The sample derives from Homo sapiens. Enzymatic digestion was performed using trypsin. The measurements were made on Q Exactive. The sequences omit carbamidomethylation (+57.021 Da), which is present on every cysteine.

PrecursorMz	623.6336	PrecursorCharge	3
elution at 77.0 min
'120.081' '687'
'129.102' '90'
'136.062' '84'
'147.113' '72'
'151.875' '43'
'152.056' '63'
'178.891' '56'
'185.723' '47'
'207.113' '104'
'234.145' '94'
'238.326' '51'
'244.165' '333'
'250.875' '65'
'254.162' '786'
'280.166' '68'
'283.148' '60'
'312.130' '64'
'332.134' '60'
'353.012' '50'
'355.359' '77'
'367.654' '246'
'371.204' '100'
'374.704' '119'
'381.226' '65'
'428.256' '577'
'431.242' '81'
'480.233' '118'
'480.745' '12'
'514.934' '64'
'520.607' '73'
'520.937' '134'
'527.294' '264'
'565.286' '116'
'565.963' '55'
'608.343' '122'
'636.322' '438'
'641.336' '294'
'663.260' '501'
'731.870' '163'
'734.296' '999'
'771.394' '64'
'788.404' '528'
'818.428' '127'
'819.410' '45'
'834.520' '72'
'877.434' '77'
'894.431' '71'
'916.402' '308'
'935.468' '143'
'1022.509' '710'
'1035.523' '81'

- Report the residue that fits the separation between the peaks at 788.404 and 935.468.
  The difference is 147.064, which corresponds to phenylalanine (F), residue mass 147.068.

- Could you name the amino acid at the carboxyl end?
  Lysine, symbol K.

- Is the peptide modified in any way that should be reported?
  Yes, this peptide has phosphorylation on S3.

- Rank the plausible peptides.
  RPS[Phospho]QNAISFFNVGHSK
Estimated confidence: 99%

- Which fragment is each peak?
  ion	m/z
imm. F	120.081
y1-H2O	129.102
y1	147.113
y2	234.145
b2	254.162
b5-H3PO4++	283.148
b5++	332.134
b6++	367.654
y3	371.204
y5	527.294
b5-H3PO4	565.286
b6-H3PO4	636.322
y6	641.336
b5	663.260
b6	734.296
y7	788.404
b8-H2O	916.402
y8	935.468
y9	1022.509

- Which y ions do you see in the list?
  y1, y2, y3, y5, y6, y7, y8 and y9.